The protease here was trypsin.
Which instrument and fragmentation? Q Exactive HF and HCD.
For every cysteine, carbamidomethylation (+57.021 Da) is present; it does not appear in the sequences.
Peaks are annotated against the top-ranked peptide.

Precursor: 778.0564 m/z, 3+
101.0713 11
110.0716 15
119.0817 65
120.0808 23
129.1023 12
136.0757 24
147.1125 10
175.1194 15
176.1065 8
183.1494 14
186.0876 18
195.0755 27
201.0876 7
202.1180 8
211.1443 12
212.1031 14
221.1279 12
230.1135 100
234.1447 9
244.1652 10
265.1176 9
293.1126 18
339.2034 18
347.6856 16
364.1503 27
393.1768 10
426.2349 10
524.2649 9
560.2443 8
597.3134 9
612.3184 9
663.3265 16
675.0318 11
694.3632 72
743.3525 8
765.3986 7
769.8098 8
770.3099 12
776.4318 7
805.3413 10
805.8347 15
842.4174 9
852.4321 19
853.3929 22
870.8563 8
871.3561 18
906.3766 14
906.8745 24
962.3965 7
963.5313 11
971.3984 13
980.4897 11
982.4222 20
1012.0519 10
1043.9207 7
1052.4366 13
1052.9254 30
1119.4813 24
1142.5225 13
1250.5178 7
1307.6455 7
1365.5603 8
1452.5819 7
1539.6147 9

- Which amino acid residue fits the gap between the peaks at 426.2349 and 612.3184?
  The match is tryptophan (W): gap 186.0835, residue mass 186.0793.

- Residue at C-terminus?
  R, that is, arginine.

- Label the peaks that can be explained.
  immonium Q (101.0713), y1 (175.1194), y6(2+) (347.6856), b4 (426.2349), y5 (597.3134), b5 (612.3184), y6 (694.3632), b6 (743.3525), y7 (765.3986), b7 (842.4174), y8 (852.4321), y9 (980.4897), b10 (1142.5225)

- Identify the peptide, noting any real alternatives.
  PTVQWMVNGEPLQSAPPNPNR [confident]

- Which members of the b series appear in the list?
  b4, b5, b6, b7 and b10.

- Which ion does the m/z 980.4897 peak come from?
  The identity of the m/z 980.4897 peak is y9: the last 9 residues (QSAPPNPNR), charge 1+.